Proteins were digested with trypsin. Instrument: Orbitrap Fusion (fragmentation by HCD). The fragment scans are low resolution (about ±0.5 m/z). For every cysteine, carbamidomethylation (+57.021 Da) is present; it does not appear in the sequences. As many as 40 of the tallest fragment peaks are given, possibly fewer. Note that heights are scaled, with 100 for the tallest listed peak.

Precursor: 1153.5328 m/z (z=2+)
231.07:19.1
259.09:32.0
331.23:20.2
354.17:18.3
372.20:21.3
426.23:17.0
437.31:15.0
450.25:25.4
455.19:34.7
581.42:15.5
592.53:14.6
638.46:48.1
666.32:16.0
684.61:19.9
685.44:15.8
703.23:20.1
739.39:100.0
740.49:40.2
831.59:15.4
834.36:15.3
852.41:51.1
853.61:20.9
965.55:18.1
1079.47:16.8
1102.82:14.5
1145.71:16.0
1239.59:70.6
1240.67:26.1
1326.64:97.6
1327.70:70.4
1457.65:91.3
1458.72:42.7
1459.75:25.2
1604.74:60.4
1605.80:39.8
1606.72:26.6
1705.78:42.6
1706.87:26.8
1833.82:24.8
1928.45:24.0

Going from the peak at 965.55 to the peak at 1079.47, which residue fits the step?
The spacing of 113.92 matches asparagine (N), whose residue mass is 114.04.

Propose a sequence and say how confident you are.
EELTQTFMSCNLITGMFQR
Chance of being right: 0.99

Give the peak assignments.
a2 (231.07), b2 (259.09), b3-H2O (354.17), b3 (372.20), y3 (450.25), b4-H2O (455.19), y4 (581.42), y5 (638.46), y6 (739.39), y6 M+1 (740.49), y7-H2O (834.36), y7 (852.41), y8 (965.55), y9 (1079.47), y10 (1239.59), y10 M+1 (1240.67), y11 (1326.64), y11 M+1 (1327.70), y12 (1457.65), y12 M+1 (1458.72), y13 (1604.74), y13 M+1 (1605.80), y14 (1705.78), y14 M+1 (1706.87), y15 (1833.82)

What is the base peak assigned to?
m/z 739.39 is y6: the last 6 residues (TGMFQR), charge 1+.

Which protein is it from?
Elongation factor 1-gamma (EEF1G, P26641), residues 330 to 348.